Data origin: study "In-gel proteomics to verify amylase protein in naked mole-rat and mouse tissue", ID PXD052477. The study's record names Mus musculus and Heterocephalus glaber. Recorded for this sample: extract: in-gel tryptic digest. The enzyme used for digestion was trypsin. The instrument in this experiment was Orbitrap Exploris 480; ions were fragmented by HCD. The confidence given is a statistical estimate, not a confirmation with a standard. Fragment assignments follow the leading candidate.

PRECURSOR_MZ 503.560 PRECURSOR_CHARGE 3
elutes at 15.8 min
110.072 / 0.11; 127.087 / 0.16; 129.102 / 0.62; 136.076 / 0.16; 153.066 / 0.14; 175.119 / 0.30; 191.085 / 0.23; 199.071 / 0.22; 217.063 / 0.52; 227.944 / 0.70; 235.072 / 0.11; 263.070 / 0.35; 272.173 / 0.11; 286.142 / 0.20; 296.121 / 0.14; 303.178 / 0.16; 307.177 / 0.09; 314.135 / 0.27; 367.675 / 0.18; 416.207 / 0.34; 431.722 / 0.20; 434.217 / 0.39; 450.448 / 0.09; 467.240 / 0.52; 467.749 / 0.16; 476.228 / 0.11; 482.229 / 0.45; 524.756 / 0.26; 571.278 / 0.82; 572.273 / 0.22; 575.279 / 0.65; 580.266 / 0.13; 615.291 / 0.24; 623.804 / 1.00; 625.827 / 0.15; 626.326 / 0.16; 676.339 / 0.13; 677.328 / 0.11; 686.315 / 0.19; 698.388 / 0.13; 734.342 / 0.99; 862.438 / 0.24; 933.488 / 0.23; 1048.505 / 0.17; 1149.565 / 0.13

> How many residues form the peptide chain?
The peptide is 12 residues long.

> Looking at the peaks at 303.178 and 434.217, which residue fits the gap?
Spacing 131.039 -> methionine (M), residue mass 131.040.

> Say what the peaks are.
110.072: H immonium | 136.076: Y immonium | 175.119: y1 | 199.071: b2-CH4SO | 235.072: a2 | 263.070: b2 | 286.142: y4²⁺ | 303.178: y2 | 314.135: DPT internal | 367.675: y5²⁺ | 416.207: y3-H2O | 431.722: y6²⁺ | 434.217: y3 | 467.240: y7²⁺ | 482.229: precursor-CH4SO³⁺ | 524.756: y8²⁺ | 571.278: y4 | 575.279: y9²⁺ | 615.291: y10-NH3²⁺ | 623.804: y10²⁺ | 734.342: y5 | 862.438: y6 | 1048.505: y8

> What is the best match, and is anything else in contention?
M[+15.9949]DPTDAKYHMQR (0.99)

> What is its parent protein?
Hsp90 co-chaperone Cdc37 (Cdc37, Q61081, Mus musculus), residues 325 to 336.

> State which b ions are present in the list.
b2.

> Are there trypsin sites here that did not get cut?
Total missed: 1 (after K7).

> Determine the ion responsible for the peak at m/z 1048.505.
mz=1048.505; ion=y8; description=the last 8 residues (DAKYHMQR), charge 1+